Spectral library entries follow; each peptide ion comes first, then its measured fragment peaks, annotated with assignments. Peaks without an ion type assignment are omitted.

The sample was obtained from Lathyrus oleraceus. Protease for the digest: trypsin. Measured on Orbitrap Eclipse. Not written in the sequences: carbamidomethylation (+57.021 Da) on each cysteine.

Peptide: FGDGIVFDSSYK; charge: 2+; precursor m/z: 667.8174
<pre>
'120.081' '649' <imm F>
'129.102' '54' <y1-H2O>
'130.086' '21' <y1-NH3>
'136.076' '38' <imm Y>
'147.113' '43' <y1>
'177.102' '96' <a2>
'205.097' '124' <b2>
'219.149' '18' <internal VF-CO>
'230.078' '25' <internal GDG>
'247.144' '17' <internal VF>
'270.182' '17' <internal GIV>
'286.140' '38' <internal DGI>
'310.177' '103' <y2>
'320.125' '156' <b3>
'343.162' '62' <internal GDGI>
'349.151' '27' <a4>
'362.172' '24' <internal VFD>
'377.146' '183' <b4>
'397.209' '72' <y3>
'462.236' '373' <a5>
'472.220' '27' <b5-H2O>
'484.241' '224' <y4>
'490.230' '67' <b5>
'599.268' '162' <y5>
'728.327' '24' <y6-H2O>
'746.336' '500' <y6>
'827.395' '32' <y7-H2O>
'845.404' '999' <y7>
'958.487' '105' <y8>
'1015.509' '217' <y9>
'1130.536' '148' <y10>
'1169.544' '20' <y11-H2O>
'1187.557' '181' <y11>
</pre>
Conf.: 99%

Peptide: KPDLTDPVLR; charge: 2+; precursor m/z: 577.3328
<pre>
'84.081' '266' <imm K-NH3>
'101.107' '18' <a1>
'175.119' '102' <y1>
'185.092' '20' <internal PD-CO>
'197.128' '10' <internal PV>
'208.144' '26' <b2-H2O>
'209.128' '42' <b2-NH3>
'213.087' '79' <internal PD>
'226.155' '108' <b2>
'271.177' '27' <y2-NH3>
'288.204' '11' <y2>
'323.172' '54' <b3-H2O>
'324.156' '11' <b3-NH3>
'326.171' '51' <internal PDL>
'341.182' '53' <b3>
'426.271' '12' <a4>
'427.218' '13' <internal PDLT>
'436.256' '11' <b4-H2O>
'454.267' '39' <b4>
'467.298' '36' <y4-NH3>
'484.325' '999' <y4>
'504.280' '26' <y9-H2O(2+)>
'513.286' '238' <y9(2+)>
'542.246' '77' <internal PDLTD>
'555.315' '21' <b5>
'568.327' '185' <precursor-H2O(2+)>
'568.820' '208' <precursor-NH3(2+)>
'599.352' '77' <y5>
'652.331' '50' <b6-H2O>
'653.314' '42' <b6-NH3>
'670.341' '264' <b6>
'700.398' '177' <y6>
'813.483' '271' <y7>
'866.459' '28' <b8>
'911.482' '35' <y8-NH3>
'928.508' '315' <y8>
'979.542' '20' <b9>
'1007.547' '13' <y9-H2O>
'1025.560' '551' <y9>
</pre>
Conf.: 99%

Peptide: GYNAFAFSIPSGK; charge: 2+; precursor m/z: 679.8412
<pre>
'120.081' '58' <imm F>
'129.102' '25' <y1-H2O>
'136.075' '112' <imm Y>
'147.113' '15' <y1>
'158.092' '49' <internal NA-CO>
'186.087' '35' <internal NA>
'186.124' '16' <y2-H2O>
'191.118' '23' <internal AF-CO>
'193.097' '251' <a2>
'204.134' '60' <y2>
'219.113' '40' <internal AF>
'221.092' '54' <b2>
'242.114' '15' <internal PSG>
'278.114' '24' <internal YN>
'288.135' '31' <internal AFS-H2O>
'291.167' '64' <y3>
'306.146' '20' <internal AFS>
'307.141' '25' <a3>
'333.156' '43' <internal NAF>
'335.135' '161' <b3>
'370.209' '75' <y4-H2O>
'378.178' '40' <a4>
'388.219' '999' <y4>
'404.194' '19' <internal NAFA>
'406.173' '118' <b4>
'453.214' '17' <internal FAFS>
'501.304' '68' <y5>
'525.246' '18' <a5>
'536.215' '18' <b5-NH3>
'553.241' '29' <b5>
'588.335' '114' <y6>
'607.253' '18' <b6-NH3>
'624.279' '21' <b6>
'670.831' '27' <precursor-H2O(2+)>
'735.403' '230' <y7>
'806.441' '347' <y8>
'953.508' '261' <y9>
'1024.545' '85' <y10>
'1138.585' '42' <y11>
</pre>
Conf.: 99%

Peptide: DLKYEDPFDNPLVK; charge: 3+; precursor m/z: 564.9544
<pre>
'120.081' '394' <imm F>
'129.102' '307' <y1-H2O>
'130.086' '90' <y1-NH3>
'136.076' '73' <imm Y>
'147.113' '120' <y1>
'183.149' '66' <internal PL-CO>
'201.124' '376' <a2>
'211.144' '72' <internal PL>
'229.119' '52' <b2>
'230.078' '65' <internal DN>
'246.182' '116' <y2>
'310.213' '55' <internal PLV>
'325.188' '42' <internal NPL>
'327.131' '79' <internal DNP>
'339.203' '37' <b3-H2O>
'357.213' '50' <b3>
'360.156' '72' <internal DPF>
'382.678' '52' <b6(2+)>
'408.141' '56' <internal YED>
'421.209' '45' <internal KYE>
'431.204' '42' <b7(2+)>
'440.215' '167' <internal DNPL>
'456.319' '320' <y4>
'465.259' '350' <y8(2+)>
'474.199' '93' <internal PFDN>
'502.267' '58' <b4-H2O>
'520.278' '128' <b4>
'536.236' '242' <internal KYED>
'570.363' '248' <y5>
'631.310' '34' <b5-H2O>
'649.320' '336' <b5>
'668.359' '32' <y6-NH3>
'685.389' '934' <y6>
'732.874' '61' <y12(2+)>
'746.338' '140' <b6-H2O>
'764.346' '999' <b6>
'832.456' '447' <y7>
'861.399' '106' <b7>
'929.509' '219' <y8>
'1237.535' '35' <b10>
</pre>
Conf.: 99%

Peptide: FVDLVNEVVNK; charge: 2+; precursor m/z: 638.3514
<pre>
'120.080' '663' <imm F>
'129.101' '53' <y1-H2O>
'130.086' '30' <y1-NH3>
'147.112' '37' <y1>
'201.123' '68' <internal DL-CO>
'214.118' '22' <internal VN>
'215.102' '16' <internal VD>
'219.149' '999' <a2>
'229.118' '38' <internal DL>
'244.093' '45' <internal NE>
'244.129' '39' <y2-NH3>
'247.144' '215' <b2>
'261.156' '176' <y2>
'328.187' '94' <internal VDL>
'343.161' '138' <internal VNE>
'360.224' '173' <y3>
'362.171' '423' <b3>
'442.230' '100' <internal DLVN>
'447.259' '90' <a4>
'456.246' '25' <internal LVNE>
'459.292' '109' <y4>
'475.255' '93' <b4>
'588.335' '59' <y5>
'685.349' '19' <y6-NH3>
'702.377' '388' <y6>
'800.382' '15' <b7-NH3>
'801.446' '337' <y7>
'914.531' '173' <y8>
'1011.543' '25' <y9-H2O>
'1012.530' '42' <y9-NH3>
'1029.556' '741' <y9>
'1128.624' '62' <y10>
</pre>
Conf.: 99%